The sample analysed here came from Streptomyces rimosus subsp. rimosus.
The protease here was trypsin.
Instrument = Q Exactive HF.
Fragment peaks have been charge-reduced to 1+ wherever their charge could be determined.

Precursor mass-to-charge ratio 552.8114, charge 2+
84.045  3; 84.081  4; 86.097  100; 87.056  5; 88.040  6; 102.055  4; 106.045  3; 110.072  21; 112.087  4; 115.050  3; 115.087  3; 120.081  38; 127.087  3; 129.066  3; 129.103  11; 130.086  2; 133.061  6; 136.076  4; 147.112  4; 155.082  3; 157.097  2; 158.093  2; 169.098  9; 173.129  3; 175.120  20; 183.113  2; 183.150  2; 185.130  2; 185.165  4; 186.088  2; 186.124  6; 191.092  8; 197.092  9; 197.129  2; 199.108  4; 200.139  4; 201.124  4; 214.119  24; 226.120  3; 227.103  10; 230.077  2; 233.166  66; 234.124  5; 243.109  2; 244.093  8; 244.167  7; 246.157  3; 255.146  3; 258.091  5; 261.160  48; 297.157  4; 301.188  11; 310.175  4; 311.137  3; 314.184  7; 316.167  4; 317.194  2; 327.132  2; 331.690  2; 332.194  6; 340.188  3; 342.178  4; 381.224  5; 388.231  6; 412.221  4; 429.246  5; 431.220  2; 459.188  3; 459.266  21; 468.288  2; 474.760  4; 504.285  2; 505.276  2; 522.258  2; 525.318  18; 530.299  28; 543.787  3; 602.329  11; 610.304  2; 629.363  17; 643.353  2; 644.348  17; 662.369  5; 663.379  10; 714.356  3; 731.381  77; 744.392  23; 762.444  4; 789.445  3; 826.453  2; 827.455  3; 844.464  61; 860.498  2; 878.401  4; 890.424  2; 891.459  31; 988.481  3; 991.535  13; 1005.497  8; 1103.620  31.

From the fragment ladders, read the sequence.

Precursor record: m/z 552.8114 | charge 2+ | neutral mass 1103.608 Da.

Starting from water plus a proton (19.018), the y series reads from the C-terminus:
y1 175.120: +156.102 = R
y2 246.157: +71.037 = A
y3 317.194: +71.037 = A
y4 388.231: +71.037 = A
y5 459.266: +71.035 = A
y7 644.348: +185.082 = possibly A + N, or G + Q (order not shown)
y8 731.381: +87.033 = S
y9 844.464: +113.083 = L/I
y10 991.535: +147.071 = F
Interval from the last y ion to the full peptide (MH+): 113.08 = L/I

Combined: LFLS[185.082 Da]AAAAR. These steps give only the mass of each gap. Leu and Ile weigh the same, so both are written L.

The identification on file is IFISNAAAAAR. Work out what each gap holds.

185.082 = NA (calculated 185.080)
The whole peptide comes to 1103.609 Da, against 1103.608 measured.

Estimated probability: 99%
Explained peaks: immonium L/I at 86.097, immonium N at 87.056, immonium R-NH3 at 112.087, immonium F at 120.081, y1-NH3 at 158.093, internal-IS-CO at 173.129, y1 at 175.120, internal-IS-H2O at 183.113, internal-NA at 186.088, internal-IS at 201.124, internal-AAA at 214.119, a2 at 233.166, y2 at 246.157, b2 at 261.160, y3 at 317.194, y4 at 388.231, y5 at 459.266, y7 at 644.348, y8-NH3 at 714.356, y8 at 731.381, y9-H2O at 826.453, y9 at 844.464, y10 at 991.535